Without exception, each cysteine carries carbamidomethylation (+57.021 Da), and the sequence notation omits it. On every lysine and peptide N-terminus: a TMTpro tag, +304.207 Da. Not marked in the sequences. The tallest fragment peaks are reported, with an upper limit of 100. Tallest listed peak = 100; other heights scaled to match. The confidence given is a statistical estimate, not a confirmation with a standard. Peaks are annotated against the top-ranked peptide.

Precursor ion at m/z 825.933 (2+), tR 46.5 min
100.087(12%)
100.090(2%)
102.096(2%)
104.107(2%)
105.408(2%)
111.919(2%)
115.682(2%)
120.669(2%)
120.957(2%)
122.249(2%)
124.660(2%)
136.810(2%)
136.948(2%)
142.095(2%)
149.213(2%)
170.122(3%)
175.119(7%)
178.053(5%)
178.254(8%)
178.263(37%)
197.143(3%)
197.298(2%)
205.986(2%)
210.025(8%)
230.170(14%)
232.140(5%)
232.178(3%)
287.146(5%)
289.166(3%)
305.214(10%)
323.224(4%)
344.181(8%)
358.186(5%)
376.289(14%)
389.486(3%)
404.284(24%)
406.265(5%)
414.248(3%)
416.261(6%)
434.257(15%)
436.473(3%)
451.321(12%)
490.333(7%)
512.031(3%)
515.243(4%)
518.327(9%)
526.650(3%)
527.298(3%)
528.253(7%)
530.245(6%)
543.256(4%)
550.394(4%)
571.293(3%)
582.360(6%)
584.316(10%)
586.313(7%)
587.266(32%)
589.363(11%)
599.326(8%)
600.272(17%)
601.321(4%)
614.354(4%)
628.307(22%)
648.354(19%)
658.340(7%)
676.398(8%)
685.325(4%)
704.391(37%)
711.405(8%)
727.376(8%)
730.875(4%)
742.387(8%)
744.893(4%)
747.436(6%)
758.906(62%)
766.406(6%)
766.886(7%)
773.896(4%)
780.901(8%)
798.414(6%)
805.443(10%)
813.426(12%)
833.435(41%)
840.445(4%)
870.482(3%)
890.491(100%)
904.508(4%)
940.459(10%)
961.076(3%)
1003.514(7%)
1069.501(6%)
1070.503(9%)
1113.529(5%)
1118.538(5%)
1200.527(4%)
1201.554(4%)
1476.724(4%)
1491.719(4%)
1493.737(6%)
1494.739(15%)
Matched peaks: 305.214 = tag ion; 406.265 = a(1); 434.257 = b(1); 451.321 = y(1); 582.360 = y(2); 648.354 = b(3); 711.405 = y(3); 840.445 = y(4); 940.459 = b(5); 1003.514 = y(5); 1069.501 = b(6); 1118.538 = y(6)
Possible sequences:
  EVDYEEMK	probable, 90%
Modified residues: only the fixed ones; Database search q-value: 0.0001; Protein match: Desmoglein-2 (Dsg2, O55111); Taxon: Mus musculus; Neutral mass: 1649.851 Da; Residues whose order the peaks leave open: none

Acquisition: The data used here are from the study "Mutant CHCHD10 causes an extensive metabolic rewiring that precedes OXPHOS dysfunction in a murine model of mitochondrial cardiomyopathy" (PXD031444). The sample is from Mus musculus. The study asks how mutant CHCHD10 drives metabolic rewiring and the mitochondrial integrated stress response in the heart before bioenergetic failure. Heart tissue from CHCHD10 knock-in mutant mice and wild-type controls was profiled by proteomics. Sample conditions: material: heart. Proteins were digested with trypsin. These are HCD spectra acquired on Orbitrap Fusion Lumos.